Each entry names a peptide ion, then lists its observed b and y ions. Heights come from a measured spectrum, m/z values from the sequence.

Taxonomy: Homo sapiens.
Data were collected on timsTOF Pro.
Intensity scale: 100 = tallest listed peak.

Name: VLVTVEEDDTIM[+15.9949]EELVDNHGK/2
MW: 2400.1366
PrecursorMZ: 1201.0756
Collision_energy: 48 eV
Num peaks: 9
312.228 63 b3
455.236 53 y4
570.263 100 y5
641.387 73 b6
669.331 88 y6
885.456 20 b8
1000.483 85 b9
1101.531 63 b10
1187.536 87 y10

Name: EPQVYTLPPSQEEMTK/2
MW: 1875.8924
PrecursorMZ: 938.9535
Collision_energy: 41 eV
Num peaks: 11
355.161 29 b3
454.230 28 b4
617.293 57 b5
718.341 18 b6
831.425 40 b7
949.430 36 y8
1046.482 100 y9
1112.562 39 b10
1159.566 17 y10
1260.614 25 y11
1423.677 4 y12

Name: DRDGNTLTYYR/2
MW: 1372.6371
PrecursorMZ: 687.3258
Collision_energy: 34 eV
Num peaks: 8
602.293 8 y4
659.274 47 b6
715.377 32 y5
772.358 54 b7
816.425 39 y6
930.468 59 y7
987.489 100 y8
1036.469 68 b9

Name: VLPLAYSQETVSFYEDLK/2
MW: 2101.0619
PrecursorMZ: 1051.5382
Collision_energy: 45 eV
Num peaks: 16
494.334 9 b5
657.397 8 b6
667.330 100 y5
744.429 74 b7
814.398 66 y6
872.488 75 b8
901.430 64 y7
1000.499 56 y8
1001.530 69 b9
1101.546 54 y9
1102.578 30 b10
1230.589 33 y10
1358.647 23 y11
1445.679 58 y12
1608.743 18 y13
1679.780 34 y14

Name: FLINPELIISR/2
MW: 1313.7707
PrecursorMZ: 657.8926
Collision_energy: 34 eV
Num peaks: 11
262.151 53 y2
375.235 75 y3
488.287 56 b4
488.319 42 y4
601.403 50 y5
730.446 83 y6
827.466 38 b7
827.499 100 y7
941.541 47 y8
1054.625 65 y9
1167.710 36 y10

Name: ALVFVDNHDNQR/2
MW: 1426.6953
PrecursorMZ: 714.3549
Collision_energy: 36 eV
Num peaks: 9
284.197 71 b3
417.220 69 y3
532.247 53 y4
669.306 100 y5
783.349 50 y6
896.462 39 b8
898.376 60 y7
997.445 57 y8
1144.513 94 y9

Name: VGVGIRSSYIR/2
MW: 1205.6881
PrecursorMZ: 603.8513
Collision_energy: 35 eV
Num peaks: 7
256.166 6 b3
426.271 14 b5
538.298 9 y4
781.432 100 y6
919.500 5 b9
1032.584 3 b10
1107.627 3 y10

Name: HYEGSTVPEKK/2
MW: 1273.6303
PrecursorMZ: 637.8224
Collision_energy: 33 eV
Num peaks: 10
275.208 89 y2
301.130 80 b2
501.303 94 y4
675.273 61 b6
701.419 81 y6
774.342 100 b7
845.473 64 y8
974.515 53 y9
1000.437 75 b9
1137.579 81 y10

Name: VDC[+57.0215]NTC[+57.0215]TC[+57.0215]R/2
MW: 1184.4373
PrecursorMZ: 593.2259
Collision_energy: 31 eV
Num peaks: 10
335.150 49 y2
375.133 59 b3
436.197 100 y3
489.176 37 b4
590.224 48 b5
596.228 48 y4
697.276 93 y5
811.319 50 y6
971.349 44 y7
1086.376 43 y8

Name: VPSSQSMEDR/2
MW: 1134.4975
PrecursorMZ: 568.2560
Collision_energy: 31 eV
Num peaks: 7
290.146 82 y2
419.188 61 y3
637.261 68 y5
765.320 100 y6
852.352 88 y7
939.384 54 y8
1036.436 62 y9